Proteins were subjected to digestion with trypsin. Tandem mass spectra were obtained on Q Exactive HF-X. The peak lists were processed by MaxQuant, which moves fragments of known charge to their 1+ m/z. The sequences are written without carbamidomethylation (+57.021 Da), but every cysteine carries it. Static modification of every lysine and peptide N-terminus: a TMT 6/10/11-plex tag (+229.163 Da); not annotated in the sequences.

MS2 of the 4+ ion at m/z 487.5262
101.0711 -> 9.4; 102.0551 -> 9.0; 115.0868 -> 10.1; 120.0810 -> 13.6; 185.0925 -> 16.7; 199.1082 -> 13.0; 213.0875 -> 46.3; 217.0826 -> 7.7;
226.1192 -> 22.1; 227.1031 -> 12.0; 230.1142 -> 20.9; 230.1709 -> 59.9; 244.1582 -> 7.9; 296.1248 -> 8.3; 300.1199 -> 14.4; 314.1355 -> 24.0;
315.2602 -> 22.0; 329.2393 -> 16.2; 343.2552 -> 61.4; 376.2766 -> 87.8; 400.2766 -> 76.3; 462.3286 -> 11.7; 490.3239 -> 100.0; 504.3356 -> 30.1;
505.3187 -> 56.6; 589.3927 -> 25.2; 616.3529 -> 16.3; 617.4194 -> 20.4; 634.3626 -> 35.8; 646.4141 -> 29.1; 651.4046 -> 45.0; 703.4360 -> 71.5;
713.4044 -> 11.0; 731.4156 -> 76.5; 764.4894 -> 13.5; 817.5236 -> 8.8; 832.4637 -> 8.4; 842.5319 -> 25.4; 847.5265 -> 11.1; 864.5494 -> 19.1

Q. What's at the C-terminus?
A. The residue is lysine (K).

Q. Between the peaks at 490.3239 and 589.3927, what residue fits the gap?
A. For a gap of 99.0688, the match is valine (V), with residue mass 99.0684.

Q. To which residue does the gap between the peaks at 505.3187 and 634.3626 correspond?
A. The spacing of 129.0439 matches glutamate (E), whose residue mass is 129.0426.

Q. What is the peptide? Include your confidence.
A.
1) IFVGGLSPDTPEEK, 99%

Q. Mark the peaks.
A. 102.0551 imm. E, 120.0810 imm. F, 185.0925 internal SP, 199.1082 internal TP, 213.0875 internal PD, 217.0826 internal DT, 227.1031 internal PE, 230.1709 cleaved tag, 244.1582 y2-H2O^2, 296.1248 internal PDT-H2O, 300.1199 internal SPD, 314.1355 internal PDT, 315.2602 a1, 343.2552 b1, 376.2766 y1, 462.3286 a2, 490.3239 b2, 505.3187 y2, 589.3927 b3, 616.3529 y3-H2O, 634.3626 y3, 646.4141 b4, 703.4360 b5, 713.4044 y4-H2O, 731.4156 y4, 832.4637 y5